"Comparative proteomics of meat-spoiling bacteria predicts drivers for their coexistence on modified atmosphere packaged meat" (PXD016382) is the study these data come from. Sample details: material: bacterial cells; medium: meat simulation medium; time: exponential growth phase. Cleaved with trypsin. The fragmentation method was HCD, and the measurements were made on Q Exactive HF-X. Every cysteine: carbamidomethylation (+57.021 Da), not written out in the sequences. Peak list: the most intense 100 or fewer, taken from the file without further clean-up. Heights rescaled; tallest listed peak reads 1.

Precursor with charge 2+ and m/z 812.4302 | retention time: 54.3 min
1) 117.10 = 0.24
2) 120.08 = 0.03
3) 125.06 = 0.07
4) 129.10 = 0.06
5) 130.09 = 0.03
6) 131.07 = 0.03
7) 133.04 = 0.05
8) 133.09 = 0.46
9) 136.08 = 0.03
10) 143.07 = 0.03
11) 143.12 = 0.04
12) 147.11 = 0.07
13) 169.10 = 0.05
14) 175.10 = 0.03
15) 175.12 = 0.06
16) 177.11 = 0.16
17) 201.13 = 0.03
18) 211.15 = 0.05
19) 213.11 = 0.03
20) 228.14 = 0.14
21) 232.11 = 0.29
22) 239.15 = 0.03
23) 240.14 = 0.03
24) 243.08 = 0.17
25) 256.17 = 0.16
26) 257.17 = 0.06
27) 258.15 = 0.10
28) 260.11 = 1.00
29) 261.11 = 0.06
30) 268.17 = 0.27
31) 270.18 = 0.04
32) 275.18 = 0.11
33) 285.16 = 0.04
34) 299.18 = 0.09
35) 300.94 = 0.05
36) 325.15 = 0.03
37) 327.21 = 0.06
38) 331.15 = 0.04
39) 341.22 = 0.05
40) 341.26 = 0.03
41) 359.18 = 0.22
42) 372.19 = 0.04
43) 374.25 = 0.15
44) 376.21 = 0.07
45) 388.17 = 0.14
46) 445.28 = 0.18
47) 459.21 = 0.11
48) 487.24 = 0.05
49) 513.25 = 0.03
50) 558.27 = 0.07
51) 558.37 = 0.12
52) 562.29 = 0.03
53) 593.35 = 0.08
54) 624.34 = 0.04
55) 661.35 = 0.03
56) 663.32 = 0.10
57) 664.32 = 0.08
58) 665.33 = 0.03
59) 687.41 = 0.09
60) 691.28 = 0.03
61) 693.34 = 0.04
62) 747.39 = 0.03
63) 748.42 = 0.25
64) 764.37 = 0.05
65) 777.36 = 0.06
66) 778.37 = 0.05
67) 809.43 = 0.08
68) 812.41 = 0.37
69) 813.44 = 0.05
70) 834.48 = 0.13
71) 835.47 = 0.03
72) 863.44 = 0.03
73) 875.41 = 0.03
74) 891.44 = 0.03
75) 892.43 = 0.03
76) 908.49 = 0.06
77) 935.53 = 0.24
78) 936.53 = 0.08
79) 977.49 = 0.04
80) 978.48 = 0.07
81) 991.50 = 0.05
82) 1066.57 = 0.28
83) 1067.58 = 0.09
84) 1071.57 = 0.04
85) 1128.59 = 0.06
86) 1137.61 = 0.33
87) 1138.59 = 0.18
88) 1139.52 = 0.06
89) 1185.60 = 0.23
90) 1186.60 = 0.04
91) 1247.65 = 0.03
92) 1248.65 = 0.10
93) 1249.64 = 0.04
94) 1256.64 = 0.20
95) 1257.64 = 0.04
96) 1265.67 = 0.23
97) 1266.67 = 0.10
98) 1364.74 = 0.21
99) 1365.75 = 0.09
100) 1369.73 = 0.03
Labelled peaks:
147.11 y(1) +K
275.18 y(2) +Q
374.25 y(3) +V
445.28 y(4) +A
558.37 y(5) +L
687.41 y(6) +E
834.48 y(7) +F
935.53 y(8) +T
1066.57 y(9) +M
1137.61 y(10) +A
1265.67 y(11) +Q
1364.74 y(12) +V
260.11 b(2) +VC
359.18 b(3) +V
487.24 b(4) +Q
558.27 b(5) +A
129.10 y(1)-H2O
130.09 y(1)-NH3
257.17 y(2)-H2O
258.15 y(2)-NH3
1248.65 y(11)-NH3
624.34 y(11)-H2O(2+)
232.11 a(2)
228.14 internal-VQ
299.18 internal-VQA
331.15 internal-QAM
388.17 internal-CVQ
459.21 internal-CVQA
120.08 Imm-F
133.04 Imm-C(cam)
261.11 b(2) iso1
936.53 y(8) iso1
1067.58 y(9) iso1
1249.64 y(11)-NH3 iso1
1266.67 y(11) iso1
1365.75 y(12) iso1
Suggested sequence: VCVQAMTFELAVQK (0.99)
Modified residues: only the fixed ones
Chemical formula: C71H118N18O21S2
Theoretical neutral mass: 1622.8160 Da
Precursor mass error: +18.3 ppm
Explained intensity: 51%
Backbone bonds with an ion: 12 of 13
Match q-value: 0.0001
Measured neutral mass: 1622.846 Da
Residues the ladder does not order: V1-C2
Probably mixed in: VGVIAGGYVTDGFITR, 2+, precursor 812.95. Ions: y(1) 175.12, b(3) 256.17, y(5) 593.35, y(7) 809.43, y(8) 908.49, y(9) 1071.57, y(10) 1128.59, y(11) 1185.60, y(12) 1256.64, y(13) 1369.73